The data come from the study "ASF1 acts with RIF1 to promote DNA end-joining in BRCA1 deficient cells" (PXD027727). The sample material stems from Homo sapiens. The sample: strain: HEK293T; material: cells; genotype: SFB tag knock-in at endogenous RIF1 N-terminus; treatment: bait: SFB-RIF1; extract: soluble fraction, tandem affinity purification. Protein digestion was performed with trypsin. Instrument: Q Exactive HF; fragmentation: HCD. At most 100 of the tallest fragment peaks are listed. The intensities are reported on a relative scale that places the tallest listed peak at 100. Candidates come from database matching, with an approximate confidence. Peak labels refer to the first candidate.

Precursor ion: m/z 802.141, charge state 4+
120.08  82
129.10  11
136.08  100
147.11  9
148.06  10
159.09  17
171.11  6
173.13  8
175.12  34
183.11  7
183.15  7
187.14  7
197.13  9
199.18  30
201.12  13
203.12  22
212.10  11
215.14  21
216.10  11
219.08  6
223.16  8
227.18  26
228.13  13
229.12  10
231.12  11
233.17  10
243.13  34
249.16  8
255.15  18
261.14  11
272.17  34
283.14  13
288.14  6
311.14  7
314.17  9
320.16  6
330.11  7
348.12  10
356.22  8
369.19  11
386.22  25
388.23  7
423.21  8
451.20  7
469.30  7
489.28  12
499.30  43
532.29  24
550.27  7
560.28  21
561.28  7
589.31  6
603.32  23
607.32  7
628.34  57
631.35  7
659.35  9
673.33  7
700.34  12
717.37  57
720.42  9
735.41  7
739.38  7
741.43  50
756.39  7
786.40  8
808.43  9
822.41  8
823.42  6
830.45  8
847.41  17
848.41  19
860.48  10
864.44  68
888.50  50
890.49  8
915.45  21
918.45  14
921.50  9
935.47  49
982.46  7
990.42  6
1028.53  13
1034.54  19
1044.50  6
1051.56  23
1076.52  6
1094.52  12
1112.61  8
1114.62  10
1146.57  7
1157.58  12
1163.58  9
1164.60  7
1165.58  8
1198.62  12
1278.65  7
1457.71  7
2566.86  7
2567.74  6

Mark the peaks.
120.08 = imm(F) | 136.08 = imm(Y) | 173.13 = int. TV-CO | 175.12 = y1 | 183.11 = int. TV-H2O | 201.12 = int. TV | 203.12 = a2 | 212.10 = int. NP | 215.14 = int. LE-CO | 216.10 = int. SQ | 228.13 = int. LN | 229.12 = int. VE | 231.12 = b2 | 243.13 = int. LE | 255.15 = y2-NH3 | 272.17 = y2 | 283.14 = int. FY-CO | 288.14 = b3 | 311.14 = int. FY | 320.16 = int. VGY | 356.22 = int. LEL | 369.19 = y3-NH3 | 386.22 = y3 | 423.21 = a4 | 451.20 = b4 | 499.30 = y4 | 550.27 = b5 | 628.34 = y5 | 741.43 = y6 | 848.41 = b9-H2O | 888.50 = y7 | 1034.54 = y8-NH3 | 1051.56 = y8 | 1076.52 = b11-H2O | 1094.52 = b11 | 1198.62 = y9 | 1457.71 = y12

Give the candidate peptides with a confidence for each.
MVGYVSAGTVEYLYSQDGSFYFLELNPR
Reliability: 99%